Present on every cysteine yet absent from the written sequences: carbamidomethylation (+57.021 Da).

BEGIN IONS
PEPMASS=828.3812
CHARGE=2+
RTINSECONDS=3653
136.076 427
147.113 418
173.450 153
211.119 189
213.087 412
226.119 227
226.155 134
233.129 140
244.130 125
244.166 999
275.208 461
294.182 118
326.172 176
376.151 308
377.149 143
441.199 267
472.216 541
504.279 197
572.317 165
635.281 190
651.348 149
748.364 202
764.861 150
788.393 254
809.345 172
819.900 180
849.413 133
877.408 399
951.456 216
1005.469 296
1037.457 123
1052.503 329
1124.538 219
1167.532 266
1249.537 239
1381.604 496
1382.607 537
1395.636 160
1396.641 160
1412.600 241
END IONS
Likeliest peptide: YPDLDTYSEGRDPK
Conf.: 99%
Mass error: +0.2 ppm; Cleavages seen: 9 of 13; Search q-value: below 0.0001; Protein's organism: Fusobacterium nucleatum; Measured neutral mass: 1654.748 Da; Residues whose order the peaks leave open: Y1-P2, S8-E9, G10-D12
Fragment assignments:
m/z 147.113: y1
m/z 244.166: y2
m/z 572.317: y5
m/z 788.393: y7
m/z 951.456: y8
m/z 1052.503: y9
m/z 1167.532: y10
m/z 1395.636: y12
m/z 376.151: b3
m/z 1412.600: b12
m/z 226.155: y2-H2O
m/z 233.129: a2
m/z 326.172: PDL internal
m/z 441.199: PDLD internal
m/z 136.076: imm(Y)
m/z 1396.641: y12 M+1
Likely also present: AREDYLEQFGGDKK, charge 2, m/z 828.41; its peaks: y2 275.208, b4 472.216, y5 504.279, b5 635.281, y6 651.348, b6 748.364, b7 877.408, b8 1005.469, b12 1381.604

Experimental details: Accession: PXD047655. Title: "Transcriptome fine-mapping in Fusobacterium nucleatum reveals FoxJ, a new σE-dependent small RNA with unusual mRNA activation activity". Organism of origin: Fusobacterium nucleatum subsp. nucleatum ATCC 23726. Experimental condition: strain: ATCC 23726; material: cells; genome: NZ_CP028109.1. Protease: trypsin. How were the spectra acquired? On Orbitrap Fusion, using HCD.